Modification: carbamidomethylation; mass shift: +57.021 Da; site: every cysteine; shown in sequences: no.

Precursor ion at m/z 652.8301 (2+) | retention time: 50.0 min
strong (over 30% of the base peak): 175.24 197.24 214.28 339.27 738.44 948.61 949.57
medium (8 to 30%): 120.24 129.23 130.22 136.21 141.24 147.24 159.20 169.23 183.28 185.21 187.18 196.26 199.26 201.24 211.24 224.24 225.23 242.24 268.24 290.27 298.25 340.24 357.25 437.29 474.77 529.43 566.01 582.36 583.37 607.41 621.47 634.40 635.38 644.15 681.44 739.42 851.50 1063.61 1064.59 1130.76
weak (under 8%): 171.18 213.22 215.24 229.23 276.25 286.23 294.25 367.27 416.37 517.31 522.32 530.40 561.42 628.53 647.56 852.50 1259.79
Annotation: 175.24 y1, 290.27 y2, 582.36 y4, 681.44 y5, 738.44 y6, 851.50 y7, 948.61 y8, 474.77 y8 2+, 1063.61 y9, 242.24 b2, 357.25 b3, 1130.76 b10, 224.24 b2-H2O, 225.23 b2-NH3, 339.27 b3-H2O, 437.29 b4-NH3, 607.41 b6-NH3, 214.28 a2, 644.15 parent-H2O 2+, 136.21 immonium Y, 583.37 y4 13C, 739.42 y6 13C, 852.50 y7 13C, 949.57 y8 13C, 1064.59 y9 13C
Peptide call: QLDPLGVYEDR - high, 99%
Monoisotopic mass: 1303.6408 Da | Error: +3.7 ppm | Cleavages seen: 8 of 10 | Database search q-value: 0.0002 | Taxon: Trypanosoma brucei | Neutral mass: 1303.646 Da

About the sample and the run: Sample source (organism): Trypanosoma brucei. Sample conditions: strain: procyclic form 29-13; material: mitochondrial extract; extract: streptavidin pulldown of biotinylated proteins; genotype: RESC8-TurboID, RESC14 RNAi. Digested with trypsin. The instrument in this experiment was Orbitrap Fusion Lumos; ions were fragmented by HCD. Fragment tolerance: 0.5 m/z.